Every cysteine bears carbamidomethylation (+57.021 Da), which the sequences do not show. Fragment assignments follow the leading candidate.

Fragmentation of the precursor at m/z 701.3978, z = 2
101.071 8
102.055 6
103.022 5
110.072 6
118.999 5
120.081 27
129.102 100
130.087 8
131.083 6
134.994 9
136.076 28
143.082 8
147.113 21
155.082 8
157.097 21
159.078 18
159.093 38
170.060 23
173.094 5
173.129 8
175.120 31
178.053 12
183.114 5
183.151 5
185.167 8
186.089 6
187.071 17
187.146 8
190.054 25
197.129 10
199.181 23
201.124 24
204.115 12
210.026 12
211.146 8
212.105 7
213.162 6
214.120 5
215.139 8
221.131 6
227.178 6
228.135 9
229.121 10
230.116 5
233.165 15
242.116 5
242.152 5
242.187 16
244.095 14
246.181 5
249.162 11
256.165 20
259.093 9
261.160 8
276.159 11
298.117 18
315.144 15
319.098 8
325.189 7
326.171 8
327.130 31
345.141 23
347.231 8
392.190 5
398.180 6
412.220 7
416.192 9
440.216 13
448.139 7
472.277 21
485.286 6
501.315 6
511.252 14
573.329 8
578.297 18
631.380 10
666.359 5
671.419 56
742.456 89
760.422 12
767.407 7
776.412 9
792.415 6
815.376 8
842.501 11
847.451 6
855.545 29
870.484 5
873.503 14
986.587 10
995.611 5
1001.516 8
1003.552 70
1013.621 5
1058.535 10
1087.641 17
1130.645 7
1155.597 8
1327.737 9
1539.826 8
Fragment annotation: none made
Match: none found

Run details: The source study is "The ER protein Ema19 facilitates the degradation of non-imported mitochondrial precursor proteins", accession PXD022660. The study's record names Chlamydomonas reinhardtii and Saccharomyces cerevisiae. Recorded for this sample: material: cell lysate; medium: full medium with 2% glucose; extract: GFP-Trap co-immunoprecipitation, on-bead tryptic digest. Proteolytic enzyme: trypsin. Note that the instrument was Q Exactive HF. The peak lists were processed by MaxQuant, which moves fragments of known charge to their 1+ m/z.